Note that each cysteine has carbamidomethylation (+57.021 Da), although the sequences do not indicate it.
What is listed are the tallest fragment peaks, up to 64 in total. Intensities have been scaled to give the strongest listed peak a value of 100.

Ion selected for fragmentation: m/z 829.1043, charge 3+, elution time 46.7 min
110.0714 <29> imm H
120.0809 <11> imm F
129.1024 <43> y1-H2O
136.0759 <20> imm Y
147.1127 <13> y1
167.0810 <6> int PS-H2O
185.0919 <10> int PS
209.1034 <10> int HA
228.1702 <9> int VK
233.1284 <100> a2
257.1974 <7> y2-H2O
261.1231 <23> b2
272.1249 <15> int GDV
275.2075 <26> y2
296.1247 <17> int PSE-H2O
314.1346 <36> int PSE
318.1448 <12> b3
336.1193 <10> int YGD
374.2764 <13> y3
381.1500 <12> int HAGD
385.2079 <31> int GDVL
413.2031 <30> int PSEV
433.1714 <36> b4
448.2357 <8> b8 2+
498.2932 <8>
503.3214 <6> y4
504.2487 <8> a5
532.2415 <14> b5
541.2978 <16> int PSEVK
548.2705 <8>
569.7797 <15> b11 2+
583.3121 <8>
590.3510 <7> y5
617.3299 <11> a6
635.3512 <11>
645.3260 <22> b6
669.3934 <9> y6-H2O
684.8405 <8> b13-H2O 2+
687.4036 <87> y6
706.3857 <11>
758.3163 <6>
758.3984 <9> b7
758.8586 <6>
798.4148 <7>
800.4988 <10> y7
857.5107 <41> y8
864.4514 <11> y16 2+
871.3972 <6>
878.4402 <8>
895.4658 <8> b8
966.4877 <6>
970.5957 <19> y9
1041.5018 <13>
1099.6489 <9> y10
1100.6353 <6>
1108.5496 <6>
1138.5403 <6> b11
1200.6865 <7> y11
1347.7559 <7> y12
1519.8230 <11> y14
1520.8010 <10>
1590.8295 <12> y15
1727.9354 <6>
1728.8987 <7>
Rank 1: PYGDVLIHAGDFTELGLPSEVKK
Match probability: 0.99
Other possibilities: none
Mods: none
Elemental formula: C114H177N27O35
Calculated mass: 2484.2900 Da
Precursor neutral mass: 2484.291 Da
Residues the ladder does not order: P1-Y2, G10-D11

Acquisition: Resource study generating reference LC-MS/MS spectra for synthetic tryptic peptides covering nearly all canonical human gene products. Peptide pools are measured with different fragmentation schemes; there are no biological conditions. Sample details: run type: standard. Fragmentation was carried out by HCD. Material: synthetic peptides.